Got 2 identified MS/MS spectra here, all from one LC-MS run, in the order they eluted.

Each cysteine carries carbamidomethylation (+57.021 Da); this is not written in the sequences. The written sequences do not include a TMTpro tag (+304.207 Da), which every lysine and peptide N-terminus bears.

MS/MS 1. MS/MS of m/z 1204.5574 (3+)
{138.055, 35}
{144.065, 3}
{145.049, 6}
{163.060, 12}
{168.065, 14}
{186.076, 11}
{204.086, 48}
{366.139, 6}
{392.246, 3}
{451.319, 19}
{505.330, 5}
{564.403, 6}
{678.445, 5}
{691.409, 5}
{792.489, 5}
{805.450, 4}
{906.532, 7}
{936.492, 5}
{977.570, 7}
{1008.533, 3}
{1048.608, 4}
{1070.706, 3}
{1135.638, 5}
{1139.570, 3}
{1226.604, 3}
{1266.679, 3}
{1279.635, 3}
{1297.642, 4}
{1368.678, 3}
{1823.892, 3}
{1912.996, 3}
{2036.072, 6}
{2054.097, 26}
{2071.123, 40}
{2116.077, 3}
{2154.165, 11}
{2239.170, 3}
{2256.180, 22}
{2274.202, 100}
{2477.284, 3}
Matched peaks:
- 451.319: y1
- 564.403: y2
- 678.445: y3
- 792.489: y4
- 906.532: y5
- 977.570: y6
- 1048.608: y7
- 1135.638: y8
- 1266.679: y9
- 392.246: b1
- 505.330: b2
- 691.409: b3
- 805.450: b4
- 936.492: b5
- 1279.635: b9
- 138.055: ox HexNAc fragment
- 144.065: ox HexNAc fragment
- 168.065: ox HexNAc-2H2O
- 186.076: ox HexNAc-H2O
- 204.086: ox HexNAc
- 366.139: ox HexHexNAc
- 2071.123: Y0
- 2274.202: Y1
- 2477.284: Y2
Suggested sequence: SLWN[Glycan:HexNAc2Hex7]MSAANNNIK (fairly confident, 90%)
Chemical formula: C136[13C]14H245N23[15N]4O71S
Observed mass: 3610.650 Da

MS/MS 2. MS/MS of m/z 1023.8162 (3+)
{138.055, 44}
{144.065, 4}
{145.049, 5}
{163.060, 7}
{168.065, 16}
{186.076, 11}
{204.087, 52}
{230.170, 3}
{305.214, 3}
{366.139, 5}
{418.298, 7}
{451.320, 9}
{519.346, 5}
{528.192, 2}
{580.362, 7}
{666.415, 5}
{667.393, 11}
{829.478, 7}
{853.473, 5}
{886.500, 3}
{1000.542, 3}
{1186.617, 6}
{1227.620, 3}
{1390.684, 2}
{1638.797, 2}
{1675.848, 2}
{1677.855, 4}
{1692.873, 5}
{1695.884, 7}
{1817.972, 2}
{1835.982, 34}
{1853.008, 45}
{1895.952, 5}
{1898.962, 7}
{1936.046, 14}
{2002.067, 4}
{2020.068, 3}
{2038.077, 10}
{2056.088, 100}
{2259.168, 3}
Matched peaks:
- 451.320: y1
- 580.362: y2
- 667.393: y3
- 853.473: y4
- 418.298: b1
- 519.346: b2
- 666.415: b3
- 829.478: b4
- 886.500: b5
- 1000.542: b6
- 1186.617: b7
- 138.055: ox HexNAc fragment
- 144.065: ox HexNAc fragment
- 168.065: ox HexNAc-2H2O
- 186.076: ox HexNAc-H2O
- 204.087: ox HexNAc
- 366.139: ox HexHexNAc
- 528.192: ox Hex2HexNAc
- 1853.008: Y0
- 2056.088: Y1
- 2259.168: Y2
- 305.214: tag ion
Suggested sequence: LTFYGN[Glycan:HexNAc2Hex5]WSEK (fairly confident, 90%)
Chemical formula: C121[13C]14H207N17[15N]4O58
Protein's organism: Rattus norvegicus
Observed mass: 3068.427 Da

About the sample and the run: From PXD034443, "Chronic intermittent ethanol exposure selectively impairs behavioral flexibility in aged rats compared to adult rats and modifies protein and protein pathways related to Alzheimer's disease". This one is from Rattus norvegicus. Sample conditions: material: hippocampus; time: aged (70 weeks old at start); tmt mix: ethanol gavage and water gavage rats; fraction: 12. The protease here was trypsin. The measurements were made on Q Exactive HF.